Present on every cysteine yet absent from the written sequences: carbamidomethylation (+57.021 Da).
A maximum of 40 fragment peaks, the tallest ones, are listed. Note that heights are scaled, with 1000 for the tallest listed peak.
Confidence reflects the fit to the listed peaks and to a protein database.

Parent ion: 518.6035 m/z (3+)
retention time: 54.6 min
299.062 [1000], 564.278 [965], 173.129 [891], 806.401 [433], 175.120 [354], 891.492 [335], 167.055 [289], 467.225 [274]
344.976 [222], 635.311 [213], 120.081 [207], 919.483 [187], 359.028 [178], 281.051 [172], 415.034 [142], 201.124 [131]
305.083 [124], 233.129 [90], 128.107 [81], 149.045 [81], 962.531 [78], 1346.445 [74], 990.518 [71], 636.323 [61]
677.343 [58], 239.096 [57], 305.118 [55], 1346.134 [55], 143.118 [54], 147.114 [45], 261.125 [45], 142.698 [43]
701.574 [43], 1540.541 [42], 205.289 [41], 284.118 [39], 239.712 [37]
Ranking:
- SIVQEVAGLAPYER with a sodium ion in place of a proton (+21.982 Da) (unlocalised): 0.40
- something else: 0.60
Precursor neutral mass: 1552.789 Da
Fragment matches:
a2 173.129
y1 175.120
b2 201.124
internal-PY-CO 233.129
internal-PY 261.125
y3 467.225
y4 564.278
y5 635.311
y12 2+ 677.343
b8 806.401
a9 891.492
b9 919.483
a10 962.531
b10 990.518

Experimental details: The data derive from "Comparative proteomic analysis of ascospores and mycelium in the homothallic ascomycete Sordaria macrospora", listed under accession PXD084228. This sample is of Sordaria macrospora origin. Experimental condition: genotype: wild type; medium: SWG medium. Protein cleavage by trypsin. Acquired on Q Exactive HF with HCD.